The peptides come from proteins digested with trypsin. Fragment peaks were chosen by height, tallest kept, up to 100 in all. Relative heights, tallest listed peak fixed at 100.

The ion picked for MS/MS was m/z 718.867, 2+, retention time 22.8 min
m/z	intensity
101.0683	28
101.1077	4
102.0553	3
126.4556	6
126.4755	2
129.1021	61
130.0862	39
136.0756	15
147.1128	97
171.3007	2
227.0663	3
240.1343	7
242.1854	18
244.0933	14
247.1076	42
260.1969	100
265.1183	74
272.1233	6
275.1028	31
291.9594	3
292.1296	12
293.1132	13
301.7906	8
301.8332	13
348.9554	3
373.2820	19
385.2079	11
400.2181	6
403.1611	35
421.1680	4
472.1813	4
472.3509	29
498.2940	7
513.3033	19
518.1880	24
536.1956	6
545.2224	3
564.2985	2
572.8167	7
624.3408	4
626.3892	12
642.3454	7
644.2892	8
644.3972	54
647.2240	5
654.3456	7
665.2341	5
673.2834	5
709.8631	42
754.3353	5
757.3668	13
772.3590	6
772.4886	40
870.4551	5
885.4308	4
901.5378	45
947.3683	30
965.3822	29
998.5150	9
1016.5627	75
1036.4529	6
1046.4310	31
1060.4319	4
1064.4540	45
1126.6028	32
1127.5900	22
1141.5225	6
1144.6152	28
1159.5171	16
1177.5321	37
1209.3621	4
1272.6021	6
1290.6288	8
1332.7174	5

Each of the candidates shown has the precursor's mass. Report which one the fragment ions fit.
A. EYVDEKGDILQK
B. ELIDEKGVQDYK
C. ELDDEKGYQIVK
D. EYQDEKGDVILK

Selected: D, EYQDEKGDVILK. Matches (b and y ions) = 6 for A, 3 for B, 3 for C and 19 for D.

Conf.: firm, 99%
Matched peaks: imm. K (101.11), a1 (102.06), y1-H2O (129.10), y1-NH3 (130.09), imm. Y (136.08), y1 (147.11), y2-H2O (242.19), internal QD (244.09), y2 (260.20), a2 (265.12), internal GDV (272.12), b2-H2O (275.10), internal YQ (292.13), b2 (293.11), y3 (373.28), internal GDVI (385.21), internal KGDV (400.22), b3-H2O (403.16), b3 (421.17), y4 (472.35), b4-H2O (518.19), b4 (536.20), y10-NH3++ (564.30), y10++ (572.82), y6-H2O (626.39), y6 (644.40), b5-H2O (647.22), y11++ (654.35), b5 (665.23), prec-H2O++ (709.86), y7 (772.49), y8 (901.54), b8-H2O (947.37), b8 (965.38), y9 (1016.56), a9 (1036.45), b9-H2O (1046.43), b9 (1064.45), y10-H2O (1126.60), y10-NH3 (1127.59), y10 (1144.62), b10-H2O (1159.52), b10 (1177.53), b11-H2O (1272.60), b11 (1290.63)